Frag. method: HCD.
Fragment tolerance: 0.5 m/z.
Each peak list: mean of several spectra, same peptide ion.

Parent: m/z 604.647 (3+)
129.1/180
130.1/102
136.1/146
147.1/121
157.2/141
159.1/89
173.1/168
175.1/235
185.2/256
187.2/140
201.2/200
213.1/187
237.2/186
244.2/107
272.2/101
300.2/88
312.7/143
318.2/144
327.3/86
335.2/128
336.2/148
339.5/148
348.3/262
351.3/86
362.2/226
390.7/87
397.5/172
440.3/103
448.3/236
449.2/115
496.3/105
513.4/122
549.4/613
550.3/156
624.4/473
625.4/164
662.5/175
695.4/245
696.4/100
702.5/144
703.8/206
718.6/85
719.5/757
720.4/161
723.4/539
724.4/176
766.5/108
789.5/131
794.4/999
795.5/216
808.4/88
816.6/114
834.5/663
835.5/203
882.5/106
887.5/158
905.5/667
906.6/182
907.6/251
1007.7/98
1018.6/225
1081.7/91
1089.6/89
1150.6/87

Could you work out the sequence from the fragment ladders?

With m/z 604.647 and charge 3+, the precursor has a neutral mass of 1810.919 Da.

We read the y series from the C-terminus, starting from water plus a proton (19.018):
y1 175.1: +156.1 = R
y 335.2: +160.1 = possibly C + G (order not shown)
y 448.3: +113.1 = L/I
y 549.4: +101.1 = T
y 662.5: +113.1 = L/I
y 719.5: +57.0 = G
y 834.5: +115.0 = D
y 905.5: +71.0 = A
y 1018.6: +113.1 = L/I
y 1089.6: +71.0 = A
Last y ion to MH+: 722.3 = an unassigned stretch

b series, read from the N-terminus, beginning at a proton (1.007):
b2 237.2: +236.2 = possibly H + V (order not shown)
b4 496.3: +259.1 = possibly C + R, or K/Q + M (order not shown)
b5 624.4: +128.1 = K/Q
b6 723.4: +99.0 = V
b7 794.4: +71.0 = A
b8 907.6: +113.2 = L/I
b 1150.6: +243.0 = possibly D + K/Q, or E + N, or G + W, or R + S (order not shown)

From these steps alone: {236.2}{259.1}(K/Q)VALADGLTL{160.1}R. L = Leu or Ile.

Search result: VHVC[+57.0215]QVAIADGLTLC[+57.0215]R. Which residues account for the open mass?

The gap of 236.2 is VH, calculated 236.127.
The gap of 259.1 is VC[+57.0215], calculated 259.099.
The gap of 160.1 is C[+57.0215], calculated 160.031.
Whole peptide: calculated 1810.918 Da, measured 1810.919.

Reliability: very strong
Peak labels:
157.2: y1-H2O
175.1: y1
237.2: b2
312.7: b5++
318.2: y2-NH3 or b3-H2O
335.2: y2
362.2: b6++
448.3: y3
496.3: b4
549.4: y4
550.3: y4 M+1
624.4: b5
625.4: b5 M+1
662.5: y5
695.4: a6
719.5: y6
720.4: y6 M+1
723.4: b6
724.4: b6 M+1
794.4: b7
795.5: b7 M+1
834.5: y7
835.5: y7 M+1
887.5: y8-H2O
905.5: y8
906.6: y8 M+1
907.6: b8
1018.6: y9
1089.6: y10
1150.6: b11